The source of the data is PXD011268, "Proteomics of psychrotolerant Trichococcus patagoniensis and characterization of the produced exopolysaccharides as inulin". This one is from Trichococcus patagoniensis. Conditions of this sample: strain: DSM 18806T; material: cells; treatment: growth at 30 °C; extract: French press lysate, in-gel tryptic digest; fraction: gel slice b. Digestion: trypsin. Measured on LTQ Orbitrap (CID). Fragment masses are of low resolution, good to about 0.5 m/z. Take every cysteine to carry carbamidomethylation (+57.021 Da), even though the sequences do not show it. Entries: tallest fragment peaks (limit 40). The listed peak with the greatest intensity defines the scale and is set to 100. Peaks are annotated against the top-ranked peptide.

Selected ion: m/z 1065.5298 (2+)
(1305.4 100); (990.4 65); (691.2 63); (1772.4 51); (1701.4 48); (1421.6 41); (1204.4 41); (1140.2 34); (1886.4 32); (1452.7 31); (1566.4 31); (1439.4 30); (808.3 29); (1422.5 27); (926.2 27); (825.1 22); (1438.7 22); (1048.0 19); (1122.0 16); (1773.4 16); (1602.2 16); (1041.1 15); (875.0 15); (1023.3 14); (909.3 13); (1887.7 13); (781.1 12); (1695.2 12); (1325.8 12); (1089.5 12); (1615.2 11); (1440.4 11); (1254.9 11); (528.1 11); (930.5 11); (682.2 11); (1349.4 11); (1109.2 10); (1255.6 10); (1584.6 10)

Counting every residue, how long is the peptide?
Peptide length = 19 residues.

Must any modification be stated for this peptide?
No, none.

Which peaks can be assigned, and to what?
y(5) 528.1 | y(6) 691.2 | b(7)-NH3 808.3 | b(7) 825.1 | y(8) 875.0 | b(8)-NH3 909.3 | b(8) 926.2 | y(9) 990.4 | b(9)-H2O 1023.3 | b(9) 1041.1 | y(10) 1089.5 | b(10) 1140.2 | y(11) 1204.4 | y(12) 1305.4 | b(13) 1439.4 | b(13) isotope 1440.4 | y(13) 1452.7 | y(14) 1566.4 | b(14)-H2O 1584.6 | b(15) 1701.4 | b(16) 1772.4 | b(16) isotope 1773.4 | b(17) 1886.4

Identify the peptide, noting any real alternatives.
ASLYENFTDVDAIYVANPK [99%]

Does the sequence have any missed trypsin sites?
None.

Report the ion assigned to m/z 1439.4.
Peak m/z 1439.4 -> b(13): the first 13 residues (ASLYENFTDVDAI), charge 1+.

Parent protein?
Aspartokinase (C8U37_105124, A0A2T5IN30), residues 212 to 230.